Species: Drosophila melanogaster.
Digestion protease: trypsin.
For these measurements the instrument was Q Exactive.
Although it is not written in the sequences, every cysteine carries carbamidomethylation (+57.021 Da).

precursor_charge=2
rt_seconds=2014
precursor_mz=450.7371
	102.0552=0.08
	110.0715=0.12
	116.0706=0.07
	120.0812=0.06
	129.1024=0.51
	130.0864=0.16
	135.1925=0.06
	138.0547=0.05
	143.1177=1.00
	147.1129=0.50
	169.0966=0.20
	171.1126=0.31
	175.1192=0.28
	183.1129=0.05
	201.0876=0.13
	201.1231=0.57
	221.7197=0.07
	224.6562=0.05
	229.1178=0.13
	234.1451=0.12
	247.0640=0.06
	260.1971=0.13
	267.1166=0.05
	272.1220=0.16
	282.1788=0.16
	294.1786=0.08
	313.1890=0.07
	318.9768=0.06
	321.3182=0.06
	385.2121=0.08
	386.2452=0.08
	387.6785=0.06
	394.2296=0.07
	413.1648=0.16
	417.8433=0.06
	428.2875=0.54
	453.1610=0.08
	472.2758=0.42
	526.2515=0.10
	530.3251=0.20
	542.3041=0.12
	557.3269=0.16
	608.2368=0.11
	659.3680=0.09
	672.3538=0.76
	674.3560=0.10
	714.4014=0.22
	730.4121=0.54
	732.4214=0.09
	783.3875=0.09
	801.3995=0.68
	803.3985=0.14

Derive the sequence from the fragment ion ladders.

Precursor m/z 450.7371 at 2+ works out to 899.460 Da neutral mass.

y-ion series, C-terminus onward, starting at 19.018 (water plus a proton):
y1 147.1129: +128.0951 = K
y2 260.1971: +113.0842 = L/I
y4 428.2875: +168.0904 = possibly A + P (order not shown)
y5 557.3269: +129.0394 = E
y6 672.3538: +115.0269 = D
y7 801.3995: +129.0457 = E
Beyond the last y ion, up to the whole peptide (MH+): 99.07 = V

So far the sequence reads VEDE[168.0904 Da]LK, with masses in place of the unread parts. L stands for leucine or isoleucine, which have the same mass.

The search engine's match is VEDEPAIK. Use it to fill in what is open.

The gap of 168.0904 is PA, calculated 168.090.
Calculated mass 899.460 Da; observed 899.460 Da.

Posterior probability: 99%
Annotation: 672.3538 (y6); 801.3995 (y7); 201.1231 (a2); 428.2875 (y4); 129.1024 (y1-H2O); 147.1129 (y1); 413.1648 (internal-DEPA); 130.0864 (y1-NH3); 557.3269 (y5); 282.1788 (internal-PAI); 229.1178 (b2); 260.1971 (y2); 783.3875 (y7-H2O); 102.0552 (immonium E)